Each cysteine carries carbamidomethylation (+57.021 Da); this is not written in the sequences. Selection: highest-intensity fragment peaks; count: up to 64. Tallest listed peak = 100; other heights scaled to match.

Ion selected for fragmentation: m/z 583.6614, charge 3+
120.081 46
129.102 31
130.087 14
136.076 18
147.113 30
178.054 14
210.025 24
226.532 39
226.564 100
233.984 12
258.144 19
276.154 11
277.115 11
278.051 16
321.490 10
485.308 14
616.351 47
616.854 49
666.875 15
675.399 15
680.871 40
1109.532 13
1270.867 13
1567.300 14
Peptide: RRPFSVILFDEIEK
Probability correct: 90%
Modified residues: none
Elemental formula: C81H129N21O22
Mass error: +0.2 ppm
Bonds covered: 5 of 13
Protein's organism: Fervidobacterium changbaicum
Observed mass: 1747.962 Da
What each peak is: [(120.081, "imm. F"), (129.102, "y1-H2O"), (130.087, "y1-NH3"), (147.113, "y1"), (258.144, "y2-H2O"), (276.154, "y2"), (485.308, "b8^2"), (616.351, "b10^2"), (616.854, "b10^2 13C"), (680.871, "b11^2")]

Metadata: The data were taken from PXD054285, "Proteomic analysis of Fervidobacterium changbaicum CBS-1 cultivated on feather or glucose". Sample source (organism): Fervidobacterium changbaicum. The sample: strain: CBS-1; genome: CP026721. The enzyme used for digestion was trypsin. Measurements were performed with Orbitrap Exploris 480 as the instrument.